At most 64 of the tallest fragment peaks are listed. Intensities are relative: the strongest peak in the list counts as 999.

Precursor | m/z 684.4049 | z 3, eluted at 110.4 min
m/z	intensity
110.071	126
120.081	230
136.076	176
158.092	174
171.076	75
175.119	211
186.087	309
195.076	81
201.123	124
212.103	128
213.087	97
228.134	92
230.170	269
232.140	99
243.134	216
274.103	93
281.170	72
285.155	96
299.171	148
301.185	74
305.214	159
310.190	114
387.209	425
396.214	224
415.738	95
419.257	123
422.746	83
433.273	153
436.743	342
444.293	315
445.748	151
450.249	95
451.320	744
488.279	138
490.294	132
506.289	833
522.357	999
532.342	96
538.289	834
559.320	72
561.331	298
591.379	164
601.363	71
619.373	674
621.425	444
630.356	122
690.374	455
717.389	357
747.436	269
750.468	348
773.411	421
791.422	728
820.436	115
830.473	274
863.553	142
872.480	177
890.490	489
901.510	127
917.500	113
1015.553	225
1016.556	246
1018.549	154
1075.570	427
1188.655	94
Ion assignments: 451.320 -> y1 +K(tmtpro), 522.357 -> y2 +A, 621.425 -> y3 +V, 750.468 -> y4 +E, 863.553 -> y5 +L, 433.273 -> b1 +(tmtpro)-Q, 490.294 -> b2 +G, 561.331 -> b3 +A, 690.374 -> b4 +E, 791.422 -> b5 +T, 890.490 -> b6 +V, 1018.549 -> b7 +Q, 1075.570 -> b8 +G, 1188.655 -> b9 +L, 773.411 -> b5-H2O, 872.480 -> b6-H2O, 285.155 -> int. VQG, 299.171 -> int. QGL, 305.214 -> intact tag
Putative IDs:
#1 (tmtpro)-QGAETVQGLLEVAK(tmtpro) 0.99
Molecular formula: C78[13C]14H157N19[15N]4O28 | Calculated mass: 2050.1920 Da | Share of listed intensity explained: 41% | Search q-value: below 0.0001 | Protein: Nucleoside diphosphate phosphatase ENTPD5 (ENTPD5, O75356) | Position in protein: 99-112

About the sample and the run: The analysed material came from Homo sapiens. Digestion enzyme: trypsin. Tandem mass spectra were obtained on Orbitrap Exploris 480 by means of HCD fragmentation.